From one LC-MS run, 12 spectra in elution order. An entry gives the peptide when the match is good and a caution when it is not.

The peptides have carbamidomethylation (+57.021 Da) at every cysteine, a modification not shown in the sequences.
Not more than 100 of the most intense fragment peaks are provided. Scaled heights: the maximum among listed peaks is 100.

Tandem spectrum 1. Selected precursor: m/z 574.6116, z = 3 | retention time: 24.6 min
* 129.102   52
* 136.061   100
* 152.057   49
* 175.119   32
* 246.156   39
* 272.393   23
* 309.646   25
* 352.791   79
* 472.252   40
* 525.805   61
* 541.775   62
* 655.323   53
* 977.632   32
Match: KKEPAISSQNS(+79.97)PEAR
Probability: 0.90
Not ruled out: -
Error: -0.9 ppm | Matched intensity: 33% | Cleavages seen: 4 of 14 | Species: Mus musculus | Precursor neutral mass: 1720.813 Da
Labelled peaks: 129.102: b2++ | 175.119: y1 | 246.156: y2 | 472.252: y4 | 655.323: y6-H3PO4

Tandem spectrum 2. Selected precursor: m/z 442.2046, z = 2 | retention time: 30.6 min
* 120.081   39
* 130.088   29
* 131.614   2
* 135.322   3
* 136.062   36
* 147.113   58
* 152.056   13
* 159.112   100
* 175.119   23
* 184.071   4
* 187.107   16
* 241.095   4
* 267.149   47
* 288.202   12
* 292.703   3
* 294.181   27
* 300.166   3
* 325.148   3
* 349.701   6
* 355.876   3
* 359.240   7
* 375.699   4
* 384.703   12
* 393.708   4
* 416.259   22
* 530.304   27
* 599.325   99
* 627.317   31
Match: SVS(+79.97)NGALR
Probability: 0.99
Not ruled out: -
Error: -1.6 ppm | Matched intensity: 49% | Cleavages seen: 6 of 7 | Precursor neutral mass: 882.395 Da
Labelled peaks: 159.112: a2 | 175.119: y1 | 187.107: b2 | 288.202: y2 | 300.166: y6-H3PO4++ | 349.701: y7-H3PO4++ | 359.240: y3 | 416.259: y4 | 530.304: y5 | 599.325: y6-H3PO4

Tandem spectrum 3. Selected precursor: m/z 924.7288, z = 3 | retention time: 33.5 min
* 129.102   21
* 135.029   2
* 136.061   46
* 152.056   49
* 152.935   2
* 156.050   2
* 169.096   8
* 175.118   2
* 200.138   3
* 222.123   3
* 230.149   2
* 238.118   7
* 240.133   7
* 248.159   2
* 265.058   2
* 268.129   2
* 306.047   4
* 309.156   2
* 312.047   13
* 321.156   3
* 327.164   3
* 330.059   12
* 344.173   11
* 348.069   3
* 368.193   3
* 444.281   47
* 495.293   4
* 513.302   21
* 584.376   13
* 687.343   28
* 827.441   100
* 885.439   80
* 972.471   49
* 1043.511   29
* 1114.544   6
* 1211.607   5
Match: AKPAAQS(+79.97)EEETATS(+79.97)PAASPTPQSAER
Probability: 0.45
Not ruled out: AKPAAQSEEETAT(+79.97)S(+79.97)PAASPTPQSAER (prob. 0.15); AKPAAQSEEET(+79.97)ATS(+79.97)PAASPTPQSAER (prob. 0.15); AKPAAQS(+79.97)EEETAT(+79.97)SPAASPTPQSAER (prob. 0.05)
Species: Mus musculus | Precursor neutral mass: 2771.165 Da
Labelled peaks (top candidate): 175.118: y1 | 200.138: b2 | 240.133: int(PAA) | 309.156: int(TPQ-H2O) | 327.164: int(TPQ) | 344.173: y6++ | 368.193: int(PAAQ) | 687.343: y6 | 885.439: y8 | 972.471: y9 | 1043.511: y10 | 1114.544: y11 | 1211.607: y12

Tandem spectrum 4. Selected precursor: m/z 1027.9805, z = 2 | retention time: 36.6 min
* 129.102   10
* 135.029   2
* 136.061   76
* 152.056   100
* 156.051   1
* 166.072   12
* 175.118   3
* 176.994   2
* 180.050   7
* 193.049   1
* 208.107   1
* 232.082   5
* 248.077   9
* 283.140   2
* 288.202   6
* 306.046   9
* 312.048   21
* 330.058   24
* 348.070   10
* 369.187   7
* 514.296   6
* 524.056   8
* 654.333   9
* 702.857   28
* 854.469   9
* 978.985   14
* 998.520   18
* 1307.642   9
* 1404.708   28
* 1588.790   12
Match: GNKS(+79.97)PSPPPDGSPAATPEIR
Probability: 0.90
Not ruled out: -
Error: -0.3 ppm | Matched intensity: 34% | Cleavages seen: 8 of 19 | Species: Mus musculus | Precursor neutral mass: 2053.946 Da
Labelled peaks: 175.118: y1 | 283.140: b3-NH3 | 288.202: y2 | 369.187: b4-H3PO4 | 514.296: y4 | 654.333: y13++ | 702.857: y14++ | 854.469: y8 | 978.985: p-H3PO4++ | 998.520: y10 | 1307.642: y13 | 1404.708: y14 | 1588.790: y16

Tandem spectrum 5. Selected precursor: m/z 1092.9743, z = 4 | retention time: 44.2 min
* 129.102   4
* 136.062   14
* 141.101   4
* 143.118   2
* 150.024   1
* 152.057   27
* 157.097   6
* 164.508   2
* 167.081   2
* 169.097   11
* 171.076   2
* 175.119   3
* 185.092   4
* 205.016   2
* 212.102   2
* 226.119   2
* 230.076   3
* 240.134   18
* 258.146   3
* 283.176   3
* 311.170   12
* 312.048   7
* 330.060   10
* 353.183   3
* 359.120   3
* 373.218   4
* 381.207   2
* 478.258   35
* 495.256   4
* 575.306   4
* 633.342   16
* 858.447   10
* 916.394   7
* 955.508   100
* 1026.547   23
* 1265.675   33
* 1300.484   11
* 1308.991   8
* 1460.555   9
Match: VKLDDDSEEDEESRECQESTSSVANPS(+79.97)PAAAPPSVAVEEK
Probability: 0.15
Not ruled out: VKLDDDSEEDEESRECQESTSS(+79.97)VANPSPAAAPPSVAVEEK (prob. 0.10); VKLDDDSEEDEESRECQES(+79.97)TSSVANPSPAAAPPSVAVEEK (prob. 0.10); VKLDDDSEEDEESRECQESTS(+79.97)SVANPSPAAAPPSVAVEEK (prob. 0.10)
Precursor neutral mass: 4367.868 Da
Labelled peaks (top candidate): 129.102: y1-H2O | 141.101: int(PA-CO) | 157.097: int(PS-CO) | 167.081: int(PS-H2O) | 169.097: int(PA) | 185.092: int(PS) | 212.102: int(NP) | 240.134: int(PAA) | 258.146: y2-H2O | 311.170: int(PAAA) | 353.183: int(APPS) | 381.207: y7++ | 478.258: y9++ | 575.306: y5 | 633.342: y13++ | 858.447: y8 | 955.508: y9 | 1026.547: y10 | 1265.675: y13

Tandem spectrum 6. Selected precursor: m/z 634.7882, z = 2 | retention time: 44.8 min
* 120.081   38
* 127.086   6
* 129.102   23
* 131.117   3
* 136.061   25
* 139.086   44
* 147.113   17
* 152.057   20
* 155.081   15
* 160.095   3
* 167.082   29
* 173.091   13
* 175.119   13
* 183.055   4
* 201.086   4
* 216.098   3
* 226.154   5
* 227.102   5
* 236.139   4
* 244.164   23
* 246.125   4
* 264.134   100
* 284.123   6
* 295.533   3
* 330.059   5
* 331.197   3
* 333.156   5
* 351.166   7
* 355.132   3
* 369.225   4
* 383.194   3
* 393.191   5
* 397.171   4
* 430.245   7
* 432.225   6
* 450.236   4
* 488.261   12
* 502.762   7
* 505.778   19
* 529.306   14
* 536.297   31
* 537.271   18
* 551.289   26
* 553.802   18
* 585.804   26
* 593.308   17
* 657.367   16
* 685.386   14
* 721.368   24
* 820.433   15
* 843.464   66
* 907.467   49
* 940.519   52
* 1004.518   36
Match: S(+79.97)PPSVQSLAM(+15.99)R
Probability: 0.99
Not ruled out: -
Error: -1.1 ppm | Matched intensity: 56% | Cleavages seen: 8 of 10 | Species: Mus musculus | Precursor neutral mass: 1267.562 Da
Labelled peaks: 167.082: b2-H3PO4 | 175.119: y1 | 264.134: b3-H3PO4 | 351.166: b4-H3PO4 | 393.191: y3 | 450.236: b5-H3PO4 | 488.261: y4-H2O | 502.762: y9++ | 529.306: y5-CH4SO | 551.289: y10++ | 585.804: p-H3PO4++ | 593.308: y5 | 657.367: y6-CH4SO | 721.368: y6 | 820.433: y7 | 843.464: y8-CH4SO | 907.467: y8 | 940.519: y9-CH4SO | 1004.518: y9

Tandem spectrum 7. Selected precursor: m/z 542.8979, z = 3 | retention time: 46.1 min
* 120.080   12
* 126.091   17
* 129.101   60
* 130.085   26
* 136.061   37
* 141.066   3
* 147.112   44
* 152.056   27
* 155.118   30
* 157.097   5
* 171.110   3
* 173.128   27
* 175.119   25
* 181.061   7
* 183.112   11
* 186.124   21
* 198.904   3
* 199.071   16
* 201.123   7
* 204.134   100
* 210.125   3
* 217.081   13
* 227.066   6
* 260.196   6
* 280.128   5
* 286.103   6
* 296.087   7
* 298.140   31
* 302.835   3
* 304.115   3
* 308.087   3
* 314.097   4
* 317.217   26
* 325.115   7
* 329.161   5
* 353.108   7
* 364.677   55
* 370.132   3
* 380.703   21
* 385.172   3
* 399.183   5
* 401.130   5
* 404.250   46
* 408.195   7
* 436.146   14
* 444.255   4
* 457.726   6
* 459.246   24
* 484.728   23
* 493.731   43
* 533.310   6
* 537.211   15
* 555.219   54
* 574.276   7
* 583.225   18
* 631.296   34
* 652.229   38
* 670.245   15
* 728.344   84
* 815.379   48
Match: S(+79.97)LDSESISPGDFHR
Probability: 0.75
Not ruled out: SLDS(+79.97)ESISPGDFHR (prob. 0.20)
Species: Mus musculus | Precursor neutral mass: 1625.672 Da
Labelled peaks (top candidate): 120.080: immonium F | 175.119: y1 | 183.112: b2-H3PO4 | 286.103: int(SES-H2O) | 298.140: b3-H3PO4 | 304.115: int(SES) | 364.677: y6++ | 385.172: b4-H3PO4 | 399.183: y7-H2O++ | 408.195: y7++ | 459.246: y3 | 574.276: y4 | 631.296: y5 | 728.344: y6 | 815.379: y7

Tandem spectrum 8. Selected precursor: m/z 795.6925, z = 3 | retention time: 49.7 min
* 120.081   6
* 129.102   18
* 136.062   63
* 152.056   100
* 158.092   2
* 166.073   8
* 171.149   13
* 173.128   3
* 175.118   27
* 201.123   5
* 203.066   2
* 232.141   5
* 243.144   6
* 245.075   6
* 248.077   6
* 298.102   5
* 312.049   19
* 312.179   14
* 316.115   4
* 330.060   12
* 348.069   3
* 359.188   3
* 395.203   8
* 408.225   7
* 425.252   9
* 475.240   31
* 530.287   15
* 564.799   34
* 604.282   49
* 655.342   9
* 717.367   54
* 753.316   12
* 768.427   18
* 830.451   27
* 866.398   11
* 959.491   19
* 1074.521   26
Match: KNS(+79.97)ITEISDNEDELLEYHR
Probability: 0.85
Not ruled out: KNSIT(+79.97)EISDNEDELLEYHR (prob. 0.15)
Error: +1.0 ppm | Matched intensity: 50% | Cleavages seen: 11 of 18 | Species: Mus musculus | Precursor neutral mass: 2384.056 Da
Labelled peaks (top candidate): 158.092: y1-NH3 | 173.128: int(IS-CO) | 175.118: y1 | 201.123: int(IS) | 203.066: int(SD) | 243.144: b2 | 245.075: int(ED) | 312.179: y2 | 359.188: y5++ | 425.252: b4-H3PO4 | 475.240: y3 | 604.282: y4 | 655.342: b6-H3PO4 | 717.367: y5 | 753.316: b6 | 768.427: b7-H3PO4 | 830.451: y6 | 866.398: b7 | 959.491: y7 | 1074.521: y8

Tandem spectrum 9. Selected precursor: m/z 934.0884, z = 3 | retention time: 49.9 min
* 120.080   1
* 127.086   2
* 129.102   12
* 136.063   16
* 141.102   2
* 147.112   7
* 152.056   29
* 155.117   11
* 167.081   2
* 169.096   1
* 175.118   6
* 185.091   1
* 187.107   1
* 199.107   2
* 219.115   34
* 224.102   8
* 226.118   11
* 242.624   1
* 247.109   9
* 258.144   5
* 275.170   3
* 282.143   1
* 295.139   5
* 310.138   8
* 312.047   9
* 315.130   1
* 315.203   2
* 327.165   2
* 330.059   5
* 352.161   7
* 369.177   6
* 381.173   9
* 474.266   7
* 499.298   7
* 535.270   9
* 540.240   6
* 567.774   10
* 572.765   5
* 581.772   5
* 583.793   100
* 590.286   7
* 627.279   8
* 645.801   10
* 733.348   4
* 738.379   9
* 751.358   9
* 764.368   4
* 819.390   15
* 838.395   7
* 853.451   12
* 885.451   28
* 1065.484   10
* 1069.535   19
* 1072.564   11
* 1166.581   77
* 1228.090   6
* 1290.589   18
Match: M(+15.99)VPPDAPSSVSTGS(+79.97)PQPPSFTYAQQK
Probability: 0.65
Not ruled out: M(+15.99)VPPDAPSSVS(+79.97)TGSPQPPSFTYAQQK (prob. 0.10); M(+15.99)VPPDAPS(+79.97)SVSTGSPQPPSFTYAQQK (prob. 0.05); M(+15.99)VPPDAPSS(+79.97)VSTGSPQPPSFTYAQQK (prob. 0.05)
Species: Mus musculus | Precursor neutral mass: 2799.243 Da
Labelled peaks (top candidate): 120.080: immonium F | 129.102: y1-H2O | 141.102: int(AP-CO) | 147.112: y1 | 167.081: int(PS-H2O) | 169.096: int(AP) | 185.091: int(PS) | 187.107: int(SV) | 219.115: a2 | 226.118: int(PQ) | 247.109: b2 | 258.144: y2-NH3 | 275.170: y2 | 282.143: int(PPS) | 310.138: int(PPD) | 381.173: int(PPDA) | 474.266: y4 | 535.270: y9++ | 583.793: y10++ | 627.279: b6 | 738.379: y6 | 885.451: y7 | 1069.535: y9 | 1166.581: y10

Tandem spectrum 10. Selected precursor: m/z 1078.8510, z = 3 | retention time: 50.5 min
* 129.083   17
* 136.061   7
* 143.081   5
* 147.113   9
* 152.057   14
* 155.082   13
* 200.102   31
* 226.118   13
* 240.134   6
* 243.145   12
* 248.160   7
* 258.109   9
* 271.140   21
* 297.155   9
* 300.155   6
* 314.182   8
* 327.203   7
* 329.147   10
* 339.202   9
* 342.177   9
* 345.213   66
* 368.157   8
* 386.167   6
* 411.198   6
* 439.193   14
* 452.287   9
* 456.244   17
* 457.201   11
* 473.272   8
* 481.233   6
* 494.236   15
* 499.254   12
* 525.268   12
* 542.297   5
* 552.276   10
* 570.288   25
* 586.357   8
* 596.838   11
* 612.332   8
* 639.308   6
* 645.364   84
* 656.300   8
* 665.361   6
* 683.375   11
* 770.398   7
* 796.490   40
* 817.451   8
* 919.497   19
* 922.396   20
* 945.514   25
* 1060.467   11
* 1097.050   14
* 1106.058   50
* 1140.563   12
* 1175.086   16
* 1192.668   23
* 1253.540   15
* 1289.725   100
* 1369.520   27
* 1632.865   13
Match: GAAAADLLSSS(+79.97)PESQHGGTQPPGGGQPLLQPTK
Probability: 0.85
Not ruled out: GAAAADLLSS(+79.97)SPESQHGGTQPPGGGQPLLQPTK (prob. 0.05)
Error: -1.3 ppm | Matched intensity: 73% | Cleavages seen: 17 of 32 | Species: Mus musculus | Precursor neutral mass: 3233.531 Da
Labelled peaks (top candidate): 143.081: int(AA) | 147.113: y1 | 155.082: int(PG) | 200.102: b3 | 226.118: int(QP) | 243.145: a4 | 248.160: y2 | 258.109: int(AAD) | 271.140: b4 | 300.155: int(ADL) | 314.182: a5 | 327.203: y3-H2O | 329.147: int(AAAD) | 339.202: int(QPL) | 342.177: b5 | 345.213: y3 | 439.193: b6-H2O | 452.287: int(QPLL) | 456.244: y4-NH3 | 457.201: b6 | 473.272: y4 | 494.236: int(PPGGGQ) | 552.276: b7-H2O | 570.288: b7 | 586.357: y5 | 596.838: y12++ | 645.364: y13++ | 665.361: b8-H2O | 683.375: b8 | 770.398: b9 | 796.490: y7 | 1097.050: y22-H2O++ | 1106.058: y22++ | 1140.563: y23-H3PO4++ | 1192.668: y12 | 1289.725: y13 | 1632.865: y17

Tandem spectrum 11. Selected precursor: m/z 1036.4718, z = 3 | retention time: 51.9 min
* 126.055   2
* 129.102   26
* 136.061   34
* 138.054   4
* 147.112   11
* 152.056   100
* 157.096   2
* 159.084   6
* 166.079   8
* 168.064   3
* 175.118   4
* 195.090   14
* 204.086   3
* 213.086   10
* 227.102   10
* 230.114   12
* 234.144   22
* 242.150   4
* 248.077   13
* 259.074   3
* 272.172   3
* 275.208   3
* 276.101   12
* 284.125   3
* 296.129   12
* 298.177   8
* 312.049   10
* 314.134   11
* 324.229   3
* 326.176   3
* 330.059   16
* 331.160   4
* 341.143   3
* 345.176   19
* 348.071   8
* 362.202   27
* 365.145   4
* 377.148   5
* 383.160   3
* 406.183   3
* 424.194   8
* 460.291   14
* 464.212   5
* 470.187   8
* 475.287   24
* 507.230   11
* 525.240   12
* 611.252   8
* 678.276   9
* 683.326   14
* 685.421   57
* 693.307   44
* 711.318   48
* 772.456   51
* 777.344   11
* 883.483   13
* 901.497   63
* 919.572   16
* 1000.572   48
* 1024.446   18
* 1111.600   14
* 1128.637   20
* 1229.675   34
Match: GHTQTWPDTSS(+79.97)PEVM(+15.99)QTQVESPLLQSK
Probability: 0.75
Not ruled out: GHTQTWPDTS(+79.97)SPEVM(+15.99)QTQVESPLLQSK (prob. 0.20)
Species: Mus musculus | Precursor neutral mass: 3106.394 Da
Labelled peaks (top candidate): 129.102: y1-H2O | 147.112: y1 | 195.090: b2 | 204.086: b4-NH3++ | 213.086: int(PD) | 227.102: int(PE) | 230.114: int(TQ) | 234.144: y2 | 242.150: int(LQ) | 276.101: int(M(+15.99)Q) | 298.177: int(SPL) | 314.134: int(PDT) | 324.229: int(PLL) | 331.160: int(TQT) | 345.176: y3-NH3 | 362.202: y3 | 377.148: int(M(+15.99)QT) | 406.183: b4-H2O | 424.194: b4 | 475.287: y4 | 507.230: b5-H2O | 525.240: b5 | 683.326: a6 | 685.421: y6 | 693.307: b6-H2O | 711.318: b6 | 772.456: y7 | 883.483: y8-H2O | 901.497: y8 | 1000.572: y9 | 1024.446: b9 | 1111.600: y10-NH3 | 1128.637: y10 | 1229.675: y11

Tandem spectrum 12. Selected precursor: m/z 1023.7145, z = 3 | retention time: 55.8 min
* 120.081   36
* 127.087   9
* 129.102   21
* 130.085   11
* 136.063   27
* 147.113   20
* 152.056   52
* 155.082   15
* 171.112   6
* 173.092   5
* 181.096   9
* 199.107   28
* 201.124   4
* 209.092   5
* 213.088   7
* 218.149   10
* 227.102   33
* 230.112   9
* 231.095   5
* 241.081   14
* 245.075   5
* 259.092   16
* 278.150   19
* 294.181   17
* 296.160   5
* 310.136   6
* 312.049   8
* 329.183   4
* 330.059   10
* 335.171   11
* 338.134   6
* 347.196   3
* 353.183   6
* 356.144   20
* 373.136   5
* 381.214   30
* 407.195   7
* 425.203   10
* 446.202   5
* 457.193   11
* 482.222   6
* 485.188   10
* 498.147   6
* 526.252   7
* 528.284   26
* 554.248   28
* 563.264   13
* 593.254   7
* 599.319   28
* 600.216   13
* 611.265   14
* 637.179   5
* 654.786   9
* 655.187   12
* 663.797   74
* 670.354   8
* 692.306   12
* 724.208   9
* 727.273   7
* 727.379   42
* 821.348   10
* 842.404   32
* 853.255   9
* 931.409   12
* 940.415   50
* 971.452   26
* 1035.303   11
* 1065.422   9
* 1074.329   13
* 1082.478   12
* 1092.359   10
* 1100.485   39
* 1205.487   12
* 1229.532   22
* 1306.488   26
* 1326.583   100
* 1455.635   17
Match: QDEDS(+79.97)DSEM(+15.99)GPPTEEPEEEDGAAFSFK
Probability: 0.55
Not ruled out: QDEDSDS(+79.97)EM(+15.99)GPPTEEPEEEDGAAFSFK (prob. 0.40)
Species: Mus musculus | Precursor neutral mass: 3068.122 Da
Labelled peaks (top candidate): 120.081: immonium F | 127.087: int(GP-CO) | 129.102: y1-H2O | 130.085: y1-NH3 | 147.113: y1 | 155.082: int(GP) | 171.112: int(PT-CO) | 181.096: int(PT-H2O) | 199.107: int(PT) | 209.092: int(EP-H2O) | 227.102: int(EP) | 241.081: int(EE-H2O) | 245.075: int(DE) | 259.092: int(EE) | 278.150: int(PPT-H2O) | 294.181: y2 | 296.160: int(PPT) | 338.134: int(EEP-H2O) | 353.183: int(GPPT) | 356.144: int(EEP) | 373.136: b3 | 381.214: y3 | 425.203: int(PPTE) | 457.193: int(PTEE) | 485.188: int(EEPE) | 528.284: y4 | 554.248: int(PPTEE) | 599.319: y5 | 600.216: int(PEEED) | 654.786: y12-H2O++ | 663.797: y12++ | 670.354: y6 | 727.379: y7 | 842.404: y8 | 931.409: y17-H2O++ | 940.415: y17++ | 971.452: y9 | 1082.478: y10-H2O | 1100.485: y10 | 1229.532: y11 | 1326.583: y12 | 1455.635: y13

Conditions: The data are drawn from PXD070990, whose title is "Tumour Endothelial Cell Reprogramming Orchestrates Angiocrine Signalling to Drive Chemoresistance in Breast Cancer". The specimen is from Mus musculus. Recorded for this sample: strain: MMTV-PyMT tumour-derived cancer cells; material: cultured tumour epithelial cells; time: 2 days; extract: phosphopeptides (TiO2 enrichment). The proteins were cleaved with trypsin. Spectrometer: Q Exactive.